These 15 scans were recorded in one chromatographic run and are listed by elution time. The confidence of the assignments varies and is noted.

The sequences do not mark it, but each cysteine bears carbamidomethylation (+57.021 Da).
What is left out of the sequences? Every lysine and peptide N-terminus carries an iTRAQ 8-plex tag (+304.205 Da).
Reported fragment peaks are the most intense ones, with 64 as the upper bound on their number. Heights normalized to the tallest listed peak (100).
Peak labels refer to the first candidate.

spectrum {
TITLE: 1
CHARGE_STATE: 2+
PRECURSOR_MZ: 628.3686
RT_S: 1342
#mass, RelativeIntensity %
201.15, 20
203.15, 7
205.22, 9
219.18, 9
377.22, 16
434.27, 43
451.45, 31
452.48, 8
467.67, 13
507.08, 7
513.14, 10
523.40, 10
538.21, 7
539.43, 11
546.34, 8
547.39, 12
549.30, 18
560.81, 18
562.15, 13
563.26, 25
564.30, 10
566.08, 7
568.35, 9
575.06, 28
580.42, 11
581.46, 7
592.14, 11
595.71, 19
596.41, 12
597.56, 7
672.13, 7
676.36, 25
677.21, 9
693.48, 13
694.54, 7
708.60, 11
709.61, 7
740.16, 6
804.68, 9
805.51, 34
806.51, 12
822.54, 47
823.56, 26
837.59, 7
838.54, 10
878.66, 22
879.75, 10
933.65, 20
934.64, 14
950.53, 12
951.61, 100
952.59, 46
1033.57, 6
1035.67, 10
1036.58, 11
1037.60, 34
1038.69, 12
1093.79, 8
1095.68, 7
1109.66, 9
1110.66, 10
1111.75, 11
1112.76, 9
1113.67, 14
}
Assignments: no ion series assigned
What it could be: unknown
Neutral mass: 1254.723 Da

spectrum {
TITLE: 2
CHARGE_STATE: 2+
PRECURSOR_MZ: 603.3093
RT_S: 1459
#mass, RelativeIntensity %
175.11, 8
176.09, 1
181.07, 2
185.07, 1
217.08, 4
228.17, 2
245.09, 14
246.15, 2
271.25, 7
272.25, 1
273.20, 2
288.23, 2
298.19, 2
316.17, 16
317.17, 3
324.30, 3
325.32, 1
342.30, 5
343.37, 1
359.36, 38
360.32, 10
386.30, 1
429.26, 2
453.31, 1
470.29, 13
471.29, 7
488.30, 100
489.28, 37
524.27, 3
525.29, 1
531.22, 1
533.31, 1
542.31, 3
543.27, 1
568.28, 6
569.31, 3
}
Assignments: no ion series assigned
What it could be: none found
Neutral mass: 1204.604 Da

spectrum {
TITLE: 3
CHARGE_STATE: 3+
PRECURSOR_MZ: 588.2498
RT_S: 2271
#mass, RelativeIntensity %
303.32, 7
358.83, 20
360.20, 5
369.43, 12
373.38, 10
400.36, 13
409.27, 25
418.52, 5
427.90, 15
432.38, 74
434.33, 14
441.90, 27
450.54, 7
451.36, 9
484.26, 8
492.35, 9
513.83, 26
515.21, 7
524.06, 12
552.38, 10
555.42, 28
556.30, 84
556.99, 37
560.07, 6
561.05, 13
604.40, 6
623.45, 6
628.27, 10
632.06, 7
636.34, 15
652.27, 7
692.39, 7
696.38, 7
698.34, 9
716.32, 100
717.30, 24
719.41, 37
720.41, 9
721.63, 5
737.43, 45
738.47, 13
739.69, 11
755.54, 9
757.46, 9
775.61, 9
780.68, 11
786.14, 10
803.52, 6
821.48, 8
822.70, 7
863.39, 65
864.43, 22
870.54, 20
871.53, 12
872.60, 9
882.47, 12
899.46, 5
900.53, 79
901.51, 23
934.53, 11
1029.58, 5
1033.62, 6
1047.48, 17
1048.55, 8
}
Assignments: 409.27 y3 +SM(ox)R | 556.30 y4 +M(ox) | 716.32 y5 +C | 358.83 y5++ | 863.39 y6 +F | 432.38 y6++ | 513.83 y7++ +Y | 434.33 b1 +E | 636.34 b3 +SD | 737.43 b4 +T | 900.53 b5 +Y | 1047.48 b6 +F | 604.40 b7++ +C | 698.34 y5-H2O | 555.42 y8-H2O++ | 719.41 b4-H2O | 882.47 b5-H2O | 441.90 b5-H2O++ | 1029.58 b6-H2O | 717.30 y5 isotope | 720.41 b4-H2O isotope | 738.47 b4 isotope | 864.43 y6 isotope | 901.51 b5 isotope | 1048.55 b6 isotope
What it could be:
1. ESDTYFCM(ox)SM(ox)R (99%)
Chemical formula: C65[13C]7H111N18[15N]O26S3; Mass error: -2.2 ppm; Neutral mass: 1761.728 Da; Residues whose order the peaks leave open: S2-D3, S9-R11

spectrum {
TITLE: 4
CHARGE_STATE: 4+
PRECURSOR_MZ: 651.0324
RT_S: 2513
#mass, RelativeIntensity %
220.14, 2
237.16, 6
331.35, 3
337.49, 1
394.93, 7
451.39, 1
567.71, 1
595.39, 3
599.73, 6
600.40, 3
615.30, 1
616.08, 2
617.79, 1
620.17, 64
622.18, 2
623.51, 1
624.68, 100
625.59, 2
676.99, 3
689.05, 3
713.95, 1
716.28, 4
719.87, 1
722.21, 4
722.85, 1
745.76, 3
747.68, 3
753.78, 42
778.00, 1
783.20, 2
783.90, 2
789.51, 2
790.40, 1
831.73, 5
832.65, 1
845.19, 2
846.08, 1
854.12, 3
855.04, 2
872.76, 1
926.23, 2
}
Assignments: no ion series assigned
What it could be: no peptide assigned
Neutral mass: 2600.100 Da

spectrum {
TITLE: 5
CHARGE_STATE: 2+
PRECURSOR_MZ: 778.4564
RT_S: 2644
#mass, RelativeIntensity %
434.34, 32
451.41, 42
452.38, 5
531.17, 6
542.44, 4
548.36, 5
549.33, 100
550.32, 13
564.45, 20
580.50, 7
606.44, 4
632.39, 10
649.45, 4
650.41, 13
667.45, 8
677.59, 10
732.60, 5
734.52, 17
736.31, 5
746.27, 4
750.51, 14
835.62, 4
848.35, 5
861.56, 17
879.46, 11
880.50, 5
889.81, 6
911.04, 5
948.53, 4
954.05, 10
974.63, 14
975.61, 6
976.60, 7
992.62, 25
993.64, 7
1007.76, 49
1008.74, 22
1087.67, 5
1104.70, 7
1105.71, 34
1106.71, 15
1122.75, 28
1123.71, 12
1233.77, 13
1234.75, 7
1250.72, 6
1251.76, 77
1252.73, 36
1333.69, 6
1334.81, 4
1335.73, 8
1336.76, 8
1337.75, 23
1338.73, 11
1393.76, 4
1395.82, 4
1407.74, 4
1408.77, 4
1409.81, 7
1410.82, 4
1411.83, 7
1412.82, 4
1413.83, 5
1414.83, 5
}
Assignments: 451.41 y1 +K | 564.45 y2 +L | 677.59 y3 +L | 1007.76 y6 +TQT | 1122.75 y7 +D | 434.34 b1 +E | 549.33 b2 +D | 650.41 b3 +T | 879.46 b5 +QT | 992.62 b6 +L | 1105.71 b7 +L | 1104.70 y7-H2O | 632.39 b3-H2O | 861.56 b5-H2O | 974.63 b6-H2O | 1087.67 b7-H2O | 750.51 a4 | 452.38 y1 isotope | 550.32 b2 isotope | 880.50 b5 isotope | 993.64 b6 isotope | 1008.74 y6 isotope | 1106.71 b7 isotope | 1123.71 y7 isotope
What it could be:
1. EDTQTLLK (80%)
Neutral mass: 1554.898 Da

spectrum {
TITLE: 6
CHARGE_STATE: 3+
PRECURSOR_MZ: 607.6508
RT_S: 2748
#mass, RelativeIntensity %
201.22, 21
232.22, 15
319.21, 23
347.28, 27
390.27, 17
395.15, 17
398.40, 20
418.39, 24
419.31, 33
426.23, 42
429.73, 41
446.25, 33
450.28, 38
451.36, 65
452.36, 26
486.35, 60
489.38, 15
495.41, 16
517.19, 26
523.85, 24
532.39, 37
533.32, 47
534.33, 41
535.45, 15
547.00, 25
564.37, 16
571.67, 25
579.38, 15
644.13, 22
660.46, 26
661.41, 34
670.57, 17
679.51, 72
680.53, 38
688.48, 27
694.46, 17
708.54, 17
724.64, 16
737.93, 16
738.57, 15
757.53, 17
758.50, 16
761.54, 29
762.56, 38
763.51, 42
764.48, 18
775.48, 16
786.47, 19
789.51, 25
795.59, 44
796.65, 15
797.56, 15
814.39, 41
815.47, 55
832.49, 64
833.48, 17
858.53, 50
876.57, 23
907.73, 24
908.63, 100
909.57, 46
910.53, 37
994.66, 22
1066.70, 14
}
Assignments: 232.22 y2 +GR | 347.28 y3 +D | 446.25 y4 +V | 661.41 y7 +GSA | 775.48 y8 +N | 832.49 y9 +G | 419.31 b1 +N | 532.39 b2 +I | 660.46 b3 +Q | 789.51 b4 +E | 876.57 b5 +S | 523.85 b7++ +LG | 688.48 b11++ | 737.93 b12++ +V | 795.59 b13++ +D | 858.53 b5-H2O | 644.13 b10-H2O++ | 679.51 b11-H2O++ | 786.47 b13-H2O++ | 517.19 y5 or y11++ | 833.48 y9 isotope
What it could be:
1. NIQESLGNGSAVDGR (99%)
Chemical formula: C67[13C]7H125N24[15N]O28; Mass error: -1.4 ppm; Neutral mass: 1819.931 Da; Residues whose order the peaks leave open: G9-A11, G14-R15

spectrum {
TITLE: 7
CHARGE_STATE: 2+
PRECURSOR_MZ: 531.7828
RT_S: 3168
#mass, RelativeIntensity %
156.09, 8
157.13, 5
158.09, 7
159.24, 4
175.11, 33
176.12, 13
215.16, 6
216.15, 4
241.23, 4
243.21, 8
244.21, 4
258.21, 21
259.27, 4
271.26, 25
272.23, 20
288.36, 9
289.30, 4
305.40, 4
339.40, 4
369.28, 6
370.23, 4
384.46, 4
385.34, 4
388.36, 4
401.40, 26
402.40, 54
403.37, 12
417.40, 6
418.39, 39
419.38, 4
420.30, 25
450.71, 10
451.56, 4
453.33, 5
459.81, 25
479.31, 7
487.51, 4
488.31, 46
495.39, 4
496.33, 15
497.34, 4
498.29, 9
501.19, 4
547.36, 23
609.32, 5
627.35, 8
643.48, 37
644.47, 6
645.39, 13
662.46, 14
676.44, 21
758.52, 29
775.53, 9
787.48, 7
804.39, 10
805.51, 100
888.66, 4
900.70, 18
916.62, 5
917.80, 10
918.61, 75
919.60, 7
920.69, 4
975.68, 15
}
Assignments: no ion series assigned
What it could be: no peptide assigned
Neutral mass: 1061.551 Da

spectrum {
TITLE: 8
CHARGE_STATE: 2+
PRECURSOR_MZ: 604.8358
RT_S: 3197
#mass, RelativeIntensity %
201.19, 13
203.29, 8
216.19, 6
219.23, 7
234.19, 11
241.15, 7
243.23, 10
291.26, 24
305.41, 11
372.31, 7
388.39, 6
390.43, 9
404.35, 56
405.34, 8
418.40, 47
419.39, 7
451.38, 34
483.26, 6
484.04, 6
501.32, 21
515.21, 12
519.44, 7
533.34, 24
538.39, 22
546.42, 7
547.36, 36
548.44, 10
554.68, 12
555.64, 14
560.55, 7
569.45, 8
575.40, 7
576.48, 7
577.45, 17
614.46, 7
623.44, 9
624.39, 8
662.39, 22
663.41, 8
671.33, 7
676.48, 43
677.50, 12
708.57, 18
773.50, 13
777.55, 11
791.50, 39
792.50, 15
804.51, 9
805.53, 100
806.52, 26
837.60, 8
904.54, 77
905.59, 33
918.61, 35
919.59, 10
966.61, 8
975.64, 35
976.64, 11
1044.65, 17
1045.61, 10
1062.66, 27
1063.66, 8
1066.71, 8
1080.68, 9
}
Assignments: no ion series assigned
What it could be: unassigned
Neutral mass: 1207.657 Da

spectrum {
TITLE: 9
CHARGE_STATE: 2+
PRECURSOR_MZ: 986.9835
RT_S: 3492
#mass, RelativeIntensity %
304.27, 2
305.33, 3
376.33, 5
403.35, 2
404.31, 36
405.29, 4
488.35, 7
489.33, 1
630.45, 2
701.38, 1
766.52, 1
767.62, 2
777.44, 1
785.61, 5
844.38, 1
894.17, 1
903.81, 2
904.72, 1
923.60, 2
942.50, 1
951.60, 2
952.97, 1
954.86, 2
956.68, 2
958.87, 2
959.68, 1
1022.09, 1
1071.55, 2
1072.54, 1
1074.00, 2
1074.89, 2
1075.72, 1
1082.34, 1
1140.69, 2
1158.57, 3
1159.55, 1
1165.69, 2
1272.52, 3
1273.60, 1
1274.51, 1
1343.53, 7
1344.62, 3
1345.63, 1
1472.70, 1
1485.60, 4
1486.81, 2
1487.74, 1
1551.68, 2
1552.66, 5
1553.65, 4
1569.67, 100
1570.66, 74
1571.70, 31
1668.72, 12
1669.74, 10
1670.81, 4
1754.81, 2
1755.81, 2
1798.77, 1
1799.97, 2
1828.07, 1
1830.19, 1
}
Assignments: 304.27 y2 +ER
What it could be:
1. DLDSRQHPEEASER (50%)
Neutral mass: 1971.952 Da

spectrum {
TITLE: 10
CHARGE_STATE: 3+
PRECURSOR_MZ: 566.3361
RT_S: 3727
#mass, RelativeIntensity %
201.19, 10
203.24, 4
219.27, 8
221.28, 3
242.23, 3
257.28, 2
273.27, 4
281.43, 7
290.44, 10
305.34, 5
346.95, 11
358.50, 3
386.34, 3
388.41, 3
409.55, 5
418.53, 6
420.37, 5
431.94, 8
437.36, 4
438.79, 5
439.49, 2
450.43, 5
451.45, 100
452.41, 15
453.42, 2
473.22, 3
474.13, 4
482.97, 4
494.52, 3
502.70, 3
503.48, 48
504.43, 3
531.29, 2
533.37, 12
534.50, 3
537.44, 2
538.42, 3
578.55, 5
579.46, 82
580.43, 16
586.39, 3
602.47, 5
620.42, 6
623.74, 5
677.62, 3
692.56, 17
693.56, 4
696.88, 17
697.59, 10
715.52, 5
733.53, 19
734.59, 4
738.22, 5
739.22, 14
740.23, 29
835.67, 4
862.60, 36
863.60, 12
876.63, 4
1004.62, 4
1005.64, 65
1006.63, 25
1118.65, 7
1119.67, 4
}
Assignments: 451.45 y1 +K | 579.46 y2 +Q | 290.44 y2++ | 692.56 y3 +I | 346.95 y3++ | 876.63 y5 +PS | 438.79 y5++ | 578.55 b2 +CL | 1005.64 b6 | 503.48 b6++ | 1118.65 b7 +I | 437.36 a1 | 452.41 y1 isotope | 580.43 y2 isotope | 693.56 y3 isotope | 1006.63 b6 isotope
What it could be:
1. CLRSPSIQK (65%)
Neutral mass: 1695.986 Da

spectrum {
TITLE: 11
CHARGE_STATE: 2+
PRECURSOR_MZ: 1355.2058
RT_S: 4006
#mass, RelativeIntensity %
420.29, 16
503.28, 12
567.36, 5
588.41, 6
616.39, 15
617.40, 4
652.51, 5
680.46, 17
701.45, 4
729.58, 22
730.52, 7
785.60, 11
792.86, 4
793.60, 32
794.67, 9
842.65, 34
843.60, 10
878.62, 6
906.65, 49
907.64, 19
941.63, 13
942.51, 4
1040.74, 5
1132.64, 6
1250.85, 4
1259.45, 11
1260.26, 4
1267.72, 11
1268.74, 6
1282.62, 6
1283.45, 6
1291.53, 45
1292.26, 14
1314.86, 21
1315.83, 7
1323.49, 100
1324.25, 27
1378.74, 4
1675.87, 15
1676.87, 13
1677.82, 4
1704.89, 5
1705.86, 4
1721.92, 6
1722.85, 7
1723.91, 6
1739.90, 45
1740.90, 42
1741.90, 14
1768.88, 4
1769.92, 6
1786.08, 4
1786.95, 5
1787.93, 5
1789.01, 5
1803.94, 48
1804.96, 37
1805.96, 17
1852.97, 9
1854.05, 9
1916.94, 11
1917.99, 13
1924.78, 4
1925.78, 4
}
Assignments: no ion series assigned
What it could be: no confident match
Neutral mass: 2708.397 Da

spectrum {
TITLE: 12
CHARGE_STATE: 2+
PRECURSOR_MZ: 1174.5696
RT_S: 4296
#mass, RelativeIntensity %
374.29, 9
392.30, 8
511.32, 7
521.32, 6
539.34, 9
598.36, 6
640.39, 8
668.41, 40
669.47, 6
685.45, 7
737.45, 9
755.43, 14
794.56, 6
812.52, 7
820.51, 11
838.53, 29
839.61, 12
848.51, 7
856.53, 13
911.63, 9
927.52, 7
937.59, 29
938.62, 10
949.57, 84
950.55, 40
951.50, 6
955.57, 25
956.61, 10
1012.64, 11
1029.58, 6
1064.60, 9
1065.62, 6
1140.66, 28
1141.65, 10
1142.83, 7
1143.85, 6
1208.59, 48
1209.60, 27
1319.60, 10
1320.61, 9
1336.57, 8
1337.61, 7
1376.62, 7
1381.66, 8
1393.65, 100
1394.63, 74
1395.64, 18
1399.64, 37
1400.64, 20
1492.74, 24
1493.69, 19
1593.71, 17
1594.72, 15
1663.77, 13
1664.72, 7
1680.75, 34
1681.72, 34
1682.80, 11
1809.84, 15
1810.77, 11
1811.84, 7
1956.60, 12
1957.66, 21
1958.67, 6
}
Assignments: 598.36 y4 | 685.45 y5 +S | 848.51 y6 +Y | 949.57 y7 +T | 1064.60 y8 +D | 1208.59 y10 +GS | 1336.57 y11 +Q | 1393.65 y12 +G | 1492.74 y13 +V | 1593.71 y14 +T | 1680.75 y15 +S | 1809.84 y16 +E | 392.30 b1 +S | 539.34 b2 +F | 668.41 b3 +E | 755.43 b4 +S | 856.53 b5 +T | 955.57 b6 +V | 1012.64 b7 +G | 1140.66 b8 +Q | 1399.64 b11 +GSD | 1663.77 b13 +TY | 1319.60 y11-NH3 | 1376.62 y12-NH3 | 521.32 b2-H2O | 737.45 b4-H2O | 838.53 b5-H2O | 937.59 b6-H2O | 1381.66 b11-H2O | 511.32 a2 | 640.39 a3 | 927.52 a6 | 669.47 b3 isotope | 839.61 b5-H2O isotope | 938.62 b6-H2O isotope | 950.55 y7 isotope | 956.61 b6 isotope | 1065.62 y8 isotope | 1141.65 b8 isotope | 1209.60 y10 isotope | 1320.61 y11-NH3 isotope | 1337.61 y11 isotope | 1394.63 y12 isotope | 1400.64 b11 isotope | 1493.69 y13 isotope | 1594.72 y14 isotope | 1664.72 b13 isotope | 1681.72 y15 isotope | 1810.77 y16 isotope
What it could be:
1. SFESTVGQGSDTYSYIFR (99%)
Chemical formula: C98[13C]7H154N25[15N]O35; Mass error: -1.2 ppm; Neutral mass: 2347.125 Da; Residues whose order the peaks leave open: G9-S10, Y15-R18

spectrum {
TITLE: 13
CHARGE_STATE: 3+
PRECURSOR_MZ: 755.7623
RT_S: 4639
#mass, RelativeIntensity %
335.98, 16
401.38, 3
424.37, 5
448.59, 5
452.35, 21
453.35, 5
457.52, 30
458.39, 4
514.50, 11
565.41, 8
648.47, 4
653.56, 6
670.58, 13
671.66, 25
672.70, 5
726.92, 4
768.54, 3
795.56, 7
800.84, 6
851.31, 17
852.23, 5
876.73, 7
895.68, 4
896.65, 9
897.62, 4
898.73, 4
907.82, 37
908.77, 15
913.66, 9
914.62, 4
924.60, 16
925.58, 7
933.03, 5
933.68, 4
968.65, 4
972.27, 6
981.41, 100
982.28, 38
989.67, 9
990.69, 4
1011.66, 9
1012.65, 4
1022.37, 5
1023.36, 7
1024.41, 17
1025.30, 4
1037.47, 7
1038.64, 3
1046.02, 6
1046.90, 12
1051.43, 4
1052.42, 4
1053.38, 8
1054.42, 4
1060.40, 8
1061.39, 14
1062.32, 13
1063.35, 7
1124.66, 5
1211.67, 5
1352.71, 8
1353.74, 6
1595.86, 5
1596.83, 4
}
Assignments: 401.38 y3 +IIR | 514.50 y4 +I | 670.58 y5 +R | 335.98 y5++ | 913.66 y7 +QD | 457.52 y7++ | 671.66 y11++ | 851.31 y14++ +TEE | 907.82 y15++ +L | 452.35 b1 +F | 565.41 b2 +L | 795.56 b4 +TE | 924.60 b5 +E | 1124.66 b7 +LS | 1352.71 b9 +LD | 1595.86 b11 +QD | 876.73 b12++ +R | 933.03 b13++ +I | 989.67 b14++ +I | 653.56 y5-NH3 | 768.54 y6-NH3 | 895.68 y7-H2O | 896.65 y7-NH3 | 1011.66 y8-NH3 | 898.73 y15-H2O++ | 648.47 b3-H2O | 424.37 a1 | 453.35 b1 isotope | 897.62 y7-NH3 isotope | 914.62 y7 isotope | 925.58 b5 isotope | 1012.65 y8-NH3 isotope | 1353.74 b9 isotope | 1596.83 b11 isotope
What it could be:
1. FLTEELSLDQDRIIIR (99%)
Chemical formula: C94[13C]7H169N26[15N]O31; Mass error: -1.4 ppm; Neutral mass: 2264.265 Da; Residues whose order the peaks leave open: T3-E4, L6-S7, L8-D9, Q10-D11, I15-R16

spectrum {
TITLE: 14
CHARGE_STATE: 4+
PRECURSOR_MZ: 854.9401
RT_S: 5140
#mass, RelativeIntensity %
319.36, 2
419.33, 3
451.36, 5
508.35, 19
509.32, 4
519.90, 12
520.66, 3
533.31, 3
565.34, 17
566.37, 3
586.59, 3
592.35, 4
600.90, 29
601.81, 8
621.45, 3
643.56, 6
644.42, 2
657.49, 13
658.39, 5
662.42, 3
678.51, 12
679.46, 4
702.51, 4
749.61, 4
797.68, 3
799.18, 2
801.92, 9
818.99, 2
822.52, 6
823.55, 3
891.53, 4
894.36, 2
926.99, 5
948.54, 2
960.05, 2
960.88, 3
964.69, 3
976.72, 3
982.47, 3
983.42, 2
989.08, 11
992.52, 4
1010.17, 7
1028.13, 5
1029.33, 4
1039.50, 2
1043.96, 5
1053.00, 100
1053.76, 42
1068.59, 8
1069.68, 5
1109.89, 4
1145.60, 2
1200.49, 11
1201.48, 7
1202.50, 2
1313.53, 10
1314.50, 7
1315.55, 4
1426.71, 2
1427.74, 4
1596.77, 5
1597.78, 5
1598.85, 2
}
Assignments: 451.36 y1 +K | 508.35 y2 +G | 621.45 y3 +I | 678.51 y4 +G | 749.61 y5 +A | 948.54 y7 +QA | 1053.00 y17++ | 419.33 b1 +N | 533.31 b2 +N | 662.42 b3 +E | 822.52 b4 +C | 982.47 b5 +C | 565.34 b6++ +M(ox) | 1200.49 b7 +A | 600.90 b7++ | 1313.53 b8 +I | 657.49 b8++ | 509.32 y2 isotope | 679.46 y4 isotope | 823.55 b4 isotope | 983.42 b5 isotope | 1201.48 b7 isotope | 1314.50 b8 isotope
What it could be:
1. NNECCM(ox)AIPLSQIVFIEEQAAGIGK (99%)
Chemical formula: C133[13C]14H242N38[15N]2O46S3; Mass error: -2.5 ppm; Neutral mass: 3415.731 Da; Residues whose order the peaks leave open: P9-E18, Q19-A20

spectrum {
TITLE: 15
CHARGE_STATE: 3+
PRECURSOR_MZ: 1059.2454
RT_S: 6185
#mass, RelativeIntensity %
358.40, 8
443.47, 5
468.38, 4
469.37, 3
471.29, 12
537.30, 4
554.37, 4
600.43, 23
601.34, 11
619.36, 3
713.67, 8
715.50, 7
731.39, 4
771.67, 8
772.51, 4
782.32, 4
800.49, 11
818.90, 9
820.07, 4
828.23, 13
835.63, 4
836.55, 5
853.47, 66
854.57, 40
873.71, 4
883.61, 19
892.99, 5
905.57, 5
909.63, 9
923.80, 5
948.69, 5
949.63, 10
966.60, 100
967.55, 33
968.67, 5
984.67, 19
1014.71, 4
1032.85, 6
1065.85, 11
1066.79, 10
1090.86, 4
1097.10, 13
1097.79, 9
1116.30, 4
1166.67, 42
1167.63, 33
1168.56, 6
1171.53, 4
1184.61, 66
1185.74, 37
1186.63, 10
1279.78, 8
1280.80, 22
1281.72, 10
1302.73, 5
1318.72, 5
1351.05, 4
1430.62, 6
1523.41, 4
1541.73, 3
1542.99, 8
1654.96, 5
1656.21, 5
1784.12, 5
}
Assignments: 853.47 y7 | 966.60 y8 +L | 1065.85 y9 +V | 1166.67 y10 +T | 1279.78 y11 +L | 468.38 b1 +Y | 883.61 b5 | 984.67 b6 +T | 1184.61 b8 +SL | 1541.73 b11 +PFL | 1654.96 b12 +L | 828.23 b12++ | 1784.12 b13 +E | 537.30 b2-H2O | 818.90 b12-H2O++ | 1097.10 y19++ or b17-H2O++ | 854.57 y7 isotope | 967.55 y8 isotope | 1167.63 y10 isotope | 1185.74 b8 isotope
What it could be:
1. YSNDVTSLPFLLEILTVLPEEVHSR (99%)
Chemical formula: C138[13C]7H231N34[15N]O44; Mass error: +0.8 ppm; Neutral mass: 3174.714 Da; Residues whose order the peaks leave open: S2-V5, S7-L8, P9-L11, P19-R25

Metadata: Source organism: Rattus rattus. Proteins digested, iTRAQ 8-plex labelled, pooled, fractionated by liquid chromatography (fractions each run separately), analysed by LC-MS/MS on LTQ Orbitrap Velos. Sample conditions: material: INS-1E insulinoma cells; strain: INS-1E. Protein digestion was performed with trypsin. Instrument and fragmentation method: LTQ Orbitrap Velos, CID. Low-resolution MS/MS; allow 0.5 m/z on fragment masses.